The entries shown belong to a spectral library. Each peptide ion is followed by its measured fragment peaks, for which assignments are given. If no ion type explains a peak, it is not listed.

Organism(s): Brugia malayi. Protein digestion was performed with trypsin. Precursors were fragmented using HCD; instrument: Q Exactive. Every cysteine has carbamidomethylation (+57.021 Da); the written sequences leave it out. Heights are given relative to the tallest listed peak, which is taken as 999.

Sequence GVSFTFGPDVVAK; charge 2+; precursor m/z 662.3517
120.081 | 999 "Imm-F"
127.086 | 96 "internal-GP-CO"
129.102 | 803 "a2"
130.086 | 166 "y1-NH3"
147.112 | 262 "y1"
155.081 | 96 "internal-GP"
157.097 | 240 "b2"
169.097 | 51 "internal-VS-H2O"
185.092 | 54 "internal-PD-CO"
187.107 | 81 "internal-VS"
201.123 | 169 "y2-NH3"
207.112 | 414 "internal-SF-CO"
213.086 | 306 "internal-PD"
218.149 | 181 "y2"
221.128 | 169 "internal-FT-CO"
226.118 | 157 "b3-H2O"
231.112 | 72 "internal-FT-H2O"
235.107 | 114 "internal-SF"
244.128 | 103 "b3"
249.122 | 89 "internal-FT"
270.107 | 290 "internal-GPD"
312.154 | 170 "internal-PDV"
317.217 | 117 "y3"
318.144 | 90 "internal-SFT-H2O"
336.154 | 61 "internal-SFT"
369.176 | 106 "internal-GPDV"
373.186 | 57 "b4-H2O"
416.285 | 71 "y4"
575.299 | 59 "y11-H2O(2+)"
628.365 | 121 "y6"
653.345 | 87 "parent-H2O(2+)"
653.844 | 95 "parent-H2O(2+) isotope"
685.385 | 366 "y7"
832.453 | 293 "y8"
933.502 | 251 "y9"
1080.567 | 70 "y10"
1167.602 | 62 "y11"
Chance of being right: 99%

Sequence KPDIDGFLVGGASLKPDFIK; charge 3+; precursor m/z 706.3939
120.081 | 999 "Imm-F"
129.102 | 659 "y1-H2O"
130.086 | 172 "y1-NH3"
147.113 | 301 "y1"
209.128 | 55 "b2-NH3"
214.119 | 68 "internal-VGG"
226.155 | 103 "b2"
286.139 | 53 "internal-IDG"
320.124 | 73 "internal-DGF"
323.171 | 122 "b3-H2O"
326.170 | 58 "internal-PDI"
341.181 | 66 "b3"
360.155 | 253 "internal-PDF"
407.265 | 75 "y3"
441.198 | 90 "internal-PDID"
619.344 | 184 "y5"
663.692 | 60 "y19(3+)"
700.390 | 50 "parent-H2O(3+)"
700.722 | 150 "parent-NH3(3+)"
747.440 | 84 "y6"
773.380 | 196 "b7"
855.956 | 54 "b17(2+)"
886.467 | 145 "b8"
995.035 | 67 "y19(2+)"
1132.635 | 120 "y11"
Chance of being right: 99%

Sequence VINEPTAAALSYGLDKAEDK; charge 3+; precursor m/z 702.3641
102.055 | 93 "Imm-E"
129.102 | 236 "y1-H2O"
130.086 | 66 "y1-NH3"
136.075 | 217 "Imm-Y"
143.118 | 63 "internal-GL-CO"
147.112 | 90 "y1"
171.112 | 140 "internal-GL"
173.092 | 80 "internal-TA"
181.097 | 244 "internal-PT-H2O"
183.112 | 51 "internal-LS-H2O"
185.164 | 999 "a2"
199.107 | 134 "internal-PT"
201.086 | 47 "internal-AE"
201.123 | 109 "internal-LS"
213.159 | 335 "b2"
216.097 | 120 "internal-NE-CO"
223.107 | 106 "internal-SY-CO"
226.082 | 160 "internal-NE-H2O"
228.133 | 79 "internal-IN"
244.092 | 181 "internal-NE"
244.128 | 150 "y2-H2O"
251.102 | 56 "internal-SY"
252.133 | 193 "internal-PTA-H2O"
262.139 | 137 "y2"
270.144 | 167 "internal-PTA"
272.160 | 137 "internal-ALS"
308.123 | 90 "internal-SYG"
327.202 | 178 "b3"
341.181 | 198 "internal-PTAA"
373.171 | 61 "y3-H2O"
412.218 | 76 "internal-PTAAA"
456.243 | 75 "b4"
462.218 | 91 "y4"
590.313 | 115 "y5"
705.339 | 48 "y6"
825.420 | 569 "y16(2+)"
875.444 | 105 "y8"
889.942 | 104 "y17(2+)"
938.451 | 59 "y18-NH3(2+)"
946.963 | 524 "y18(2+)"
1038.508 | 74 "y9"
1125.539 | 124 "y10"
1238.622 | 61 "y11"
1309.659 | 56 "y12"
Chance of being right: 99%